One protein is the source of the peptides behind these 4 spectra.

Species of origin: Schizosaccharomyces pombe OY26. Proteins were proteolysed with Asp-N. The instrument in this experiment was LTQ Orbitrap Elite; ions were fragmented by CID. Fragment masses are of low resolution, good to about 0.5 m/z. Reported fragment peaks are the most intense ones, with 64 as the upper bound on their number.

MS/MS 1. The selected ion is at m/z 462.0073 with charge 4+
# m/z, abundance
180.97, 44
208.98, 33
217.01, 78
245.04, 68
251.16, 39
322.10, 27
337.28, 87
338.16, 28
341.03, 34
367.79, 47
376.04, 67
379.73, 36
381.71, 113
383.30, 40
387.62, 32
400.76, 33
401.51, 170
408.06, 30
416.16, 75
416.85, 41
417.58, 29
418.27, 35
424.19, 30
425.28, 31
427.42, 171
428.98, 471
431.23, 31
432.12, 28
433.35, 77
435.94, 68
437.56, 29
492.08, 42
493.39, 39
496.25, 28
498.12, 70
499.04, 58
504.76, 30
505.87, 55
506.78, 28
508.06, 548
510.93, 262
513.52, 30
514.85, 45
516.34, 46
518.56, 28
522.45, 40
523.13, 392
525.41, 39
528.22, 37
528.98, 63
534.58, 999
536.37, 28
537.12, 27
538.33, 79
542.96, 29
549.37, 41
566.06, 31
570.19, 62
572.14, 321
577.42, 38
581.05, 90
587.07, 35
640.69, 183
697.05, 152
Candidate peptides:
1. DEAHIHKIVEQLRTR - secure, 99%
Matched peaks: b2 (245.04), y5^2 (337.28), y9^3 (381.71), y10^3 (427.42), y8^2 (508.06), y12^3 (510.93), y13^3 (534.58), y9^2 (572.14), y10^2 (640.69), y11^2 (697.05)

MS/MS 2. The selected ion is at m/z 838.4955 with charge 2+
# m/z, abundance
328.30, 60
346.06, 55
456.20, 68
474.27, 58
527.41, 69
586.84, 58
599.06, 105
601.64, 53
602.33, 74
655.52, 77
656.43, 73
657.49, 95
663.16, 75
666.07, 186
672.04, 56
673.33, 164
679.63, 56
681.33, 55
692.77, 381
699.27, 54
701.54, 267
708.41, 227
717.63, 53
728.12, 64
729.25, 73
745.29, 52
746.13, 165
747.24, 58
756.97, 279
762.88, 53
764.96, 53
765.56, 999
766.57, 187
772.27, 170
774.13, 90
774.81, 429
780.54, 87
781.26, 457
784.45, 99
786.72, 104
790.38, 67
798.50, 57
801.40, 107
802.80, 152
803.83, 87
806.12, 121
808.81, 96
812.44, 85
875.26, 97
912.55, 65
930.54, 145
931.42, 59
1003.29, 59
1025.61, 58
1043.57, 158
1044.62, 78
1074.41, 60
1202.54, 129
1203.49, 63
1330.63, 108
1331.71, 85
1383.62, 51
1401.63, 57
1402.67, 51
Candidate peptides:
1. DAFGNKIEKAKKAKK - secure, 99%
Matched peaks: y3 (346.06), y4-H2O (456.20), y4 (474.27), y5 (602.33), y12^2 (672.04), y6 (673.33), b13^2 (701.54), b7-NH3 (729.25), y13^2 (745.29), b7 (746.13), b7+i (747.24), b14^2 (765.56), y14^2 (781.26), y7-NH3 (784.45), y7 (801.40), b8 (875.26), y8-H2O (912.55), y8 (930.54), y8+i (931.42), b9 (1003.29), y9-H2O (1025.61), y9 (1043.57), y9+i (1044.62), b10 (1074.41), b11 (1202.54), b11+i (1203.49), b12 (1330.63), b12+i (1331.71), b13-H2O (1383.62), b13 (1401.63), b13+i (1402.67)

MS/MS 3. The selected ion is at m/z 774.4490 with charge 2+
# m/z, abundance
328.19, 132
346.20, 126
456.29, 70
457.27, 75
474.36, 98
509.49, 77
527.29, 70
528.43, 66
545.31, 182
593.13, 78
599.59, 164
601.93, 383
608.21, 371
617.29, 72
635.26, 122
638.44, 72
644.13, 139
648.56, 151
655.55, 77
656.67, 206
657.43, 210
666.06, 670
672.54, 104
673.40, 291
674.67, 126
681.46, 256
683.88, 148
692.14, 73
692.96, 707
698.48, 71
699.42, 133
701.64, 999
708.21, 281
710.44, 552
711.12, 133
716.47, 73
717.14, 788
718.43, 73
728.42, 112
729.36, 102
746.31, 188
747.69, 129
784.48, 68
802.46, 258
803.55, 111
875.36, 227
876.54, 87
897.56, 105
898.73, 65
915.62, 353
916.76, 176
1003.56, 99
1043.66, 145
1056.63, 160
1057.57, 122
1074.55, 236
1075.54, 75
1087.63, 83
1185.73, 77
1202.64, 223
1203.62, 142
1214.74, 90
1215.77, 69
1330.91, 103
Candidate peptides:
1. DAFGNKIEKAKKAK - secure, 99%
Matched peaks: y3-H2O (328.19), y3 (346.20), y4-H2O (456.29), y4-NH3 (457.27), y4 (474.36), y5-H2O (527.29), y5 (545.31), b11^2 (601.93), y11^2 (608.21), y6-H2O (655.55), b12^2 (666.06), y12-H2O^2 (672.54), y6 (673.40), y12^2 (681.46), b13^2 (701.64), y13^2 (717.14), a7 (718.43), b7-H2O (728.42), b7 (746.31), y7-H2O (784.48), y7 (802.46), y7+i (803.55), b8 (875.36), b8+i (876.54), y8-H2O (897.56), y8-H2O+i (898.73), y8 (915.62), y8+i (916.76), b9 (1003.56), y9 (1043.66), b10 (1074.55), b10+i (1075.54), b11 (1202.64), b11+i (1203.62), y11 (1214.74), y11+i (1215.77)

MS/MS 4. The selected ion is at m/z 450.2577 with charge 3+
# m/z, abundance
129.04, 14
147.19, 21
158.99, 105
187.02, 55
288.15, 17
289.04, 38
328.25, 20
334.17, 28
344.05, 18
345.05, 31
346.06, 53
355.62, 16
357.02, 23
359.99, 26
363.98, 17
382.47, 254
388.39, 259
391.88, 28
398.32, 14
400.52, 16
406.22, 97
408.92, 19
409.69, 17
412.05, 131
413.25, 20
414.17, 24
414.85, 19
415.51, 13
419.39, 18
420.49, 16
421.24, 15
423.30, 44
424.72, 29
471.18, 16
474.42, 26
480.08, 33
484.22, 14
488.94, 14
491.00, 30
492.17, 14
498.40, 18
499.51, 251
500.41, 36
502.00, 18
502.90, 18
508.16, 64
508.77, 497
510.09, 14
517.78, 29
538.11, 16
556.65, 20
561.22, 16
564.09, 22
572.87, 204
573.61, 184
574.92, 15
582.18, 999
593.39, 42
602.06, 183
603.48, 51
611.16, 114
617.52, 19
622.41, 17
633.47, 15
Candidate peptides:
1. DAFGNKIEKAKK - secure, 99%
Matched peaks: y1 (147.19), a2 (158.99), b2 (187.02), b3 (334.17), y3 (346.06), y10^3 (388.39), y11-H2O^3 or y11-NH3^3 (406.22), y11^3 (412.05), y4 (474.42), y9-H2O^2 (499.51), y9^2 (508.77), y10-H2O^2 (572.87), y10^2 (582.18), b11^2 (602.06), y5 (603.48)

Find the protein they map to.
Elongation factor 3 (tef3, O94489).

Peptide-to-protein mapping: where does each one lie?
DEAHIHKIVEQLRTR (400-414), DAFGNKIEKAKK (1005-1016), DAFGNKIEKAKKAK (1005-1018), DAFGNKIEKAKKAKK (1005-1019).

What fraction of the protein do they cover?
Residue count: 30 covered of 1047 total (3%).